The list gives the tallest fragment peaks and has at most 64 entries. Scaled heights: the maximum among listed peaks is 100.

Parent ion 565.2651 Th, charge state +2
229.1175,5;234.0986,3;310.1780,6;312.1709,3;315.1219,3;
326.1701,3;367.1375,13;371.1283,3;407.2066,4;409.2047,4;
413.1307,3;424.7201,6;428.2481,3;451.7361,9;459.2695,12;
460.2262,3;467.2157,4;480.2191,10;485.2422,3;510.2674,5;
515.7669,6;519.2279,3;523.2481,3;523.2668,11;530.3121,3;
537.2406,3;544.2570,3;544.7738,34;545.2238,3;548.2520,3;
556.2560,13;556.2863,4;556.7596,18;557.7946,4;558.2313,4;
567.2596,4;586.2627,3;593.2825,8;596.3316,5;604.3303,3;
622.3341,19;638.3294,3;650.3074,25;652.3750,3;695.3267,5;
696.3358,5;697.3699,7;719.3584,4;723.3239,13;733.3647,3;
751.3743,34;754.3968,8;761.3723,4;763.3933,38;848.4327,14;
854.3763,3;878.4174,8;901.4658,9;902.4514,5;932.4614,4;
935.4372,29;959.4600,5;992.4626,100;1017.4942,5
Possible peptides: {"HGGDLGWMTR": "very high"}
Precursor error: +1.9 ppm | Share of listed intensity explained: 49% | Order taken from the database: M8-R10
Labelled peaks:
229.1175,5 "none";234.0986,3 "b3-H2O";310.1780,6 "none";312.1709,3 "none";315.1219,3 "none";
326.1701,3 "none";367.1375,13 "b4";371.1283,3 "none";407.2066,4 "y3";409.2047,4 "none";
413.1307,3 "none";424.7201,6 "none";428.2481,3 "none";451.7361,9 "none";459.2695,12 "none";
460.2262,3 "none";467.2157,4 "none";480.2191,10 "b5";485.2422,3 "none";510.2674,5 "none";
515.7669,6 "none";519.2279,3 "b6-H2O";523.2481,3 "none";523.2668,11 "none";530.3121,3 "none";
537.2406,3 "b6";544.2570,3 "none";544.7738,34 "none";545.2238,3 "none";548.2520,3 "none";
556.2560,13 "precursor-H2O++";556.2863,4 "none";556.7596,18 "precursor-H2O++ 13C";557.7946,4 "none";558.2313,4 "none";
567.2596,4 "none";586.2627,3 "none";593.2825,8 "y4";596.3316,5 "none";604.3303,3 "none";
622.3341,19 "none";638.3294,3 "none";650.3074,25 "y5";652.3750,3 "none";695.3267,5 "a7";
696.3358,5 "none";697.3699,7 "none";719.3584,4 "none";723.3239,13 "b7";733.3647,3 "none";
751.3743,34 "none";754.3968,8 "none";761.3723,4 "none";763.3933,38 "y6";848.4327,14 "none";
854.3763,3 "none";878.4174,8 "y7";901.4658,9 "none";902.4514,5 "none";932.4614,4 "none";
935.4372,29 "y8";959.4600,5 "none";992.4626,100 "y9";1017.4942,5 "none"
Further peaks fit a co-eluting peptide: IDFGTHINGR, 2+, precursor 565.29. Ions: b2 229.12, y4 459.27, y6 697.37, y7 754.40, y8 901.47

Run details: organism=Adineta vaga. Sample conditions: material: whole animal soluble protein extract. Proteins were proteolysed with trypsin. Measurements were performed with timsTOF Pro as the instrument.